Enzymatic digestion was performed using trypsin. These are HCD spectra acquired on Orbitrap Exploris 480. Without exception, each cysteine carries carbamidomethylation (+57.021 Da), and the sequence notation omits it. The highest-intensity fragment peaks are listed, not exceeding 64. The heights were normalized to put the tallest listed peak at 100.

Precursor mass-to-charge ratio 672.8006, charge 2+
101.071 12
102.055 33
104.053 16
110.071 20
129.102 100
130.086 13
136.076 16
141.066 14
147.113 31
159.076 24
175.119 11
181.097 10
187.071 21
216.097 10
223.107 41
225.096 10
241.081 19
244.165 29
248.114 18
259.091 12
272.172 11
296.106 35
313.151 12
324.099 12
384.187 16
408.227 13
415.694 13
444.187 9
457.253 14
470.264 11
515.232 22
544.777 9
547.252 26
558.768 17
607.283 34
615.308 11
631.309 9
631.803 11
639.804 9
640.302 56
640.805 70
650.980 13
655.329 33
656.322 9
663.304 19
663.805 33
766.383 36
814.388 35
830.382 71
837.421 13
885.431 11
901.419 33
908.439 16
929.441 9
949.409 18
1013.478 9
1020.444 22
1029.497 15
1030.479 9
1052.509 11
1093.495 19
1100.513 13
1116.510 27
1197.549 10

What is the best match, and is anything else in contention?
MPSQAPM[Oxidation]EGQPR (prob. 90%)

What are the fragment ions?
830.38 [y(7)], 640.81 [prec-CH4SO++], 766.38 [y(7)-CH4SO], 607.28 [y(11)++], 102.06 [immonium E], 901.42 [y(8)], 663.81 [prec-H2O++], 1116.51 [y(10)], 515.23 [b(5)], 558.77 [y(10)++], 384.19 [internal-PSQA], 104.05 [immonium M], 457.25 [y(4)], 837.42 [y(8)-CH4SO], 415.69 [y(7)++], 101.07 [immonium Q], 313.15 [internal-PSQ], 272.17 [y(2)], 175.12 [y(1)], 1052.51 [y(10)-CH4SO], 444.19 [b(4)]

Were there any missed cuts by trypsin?
None.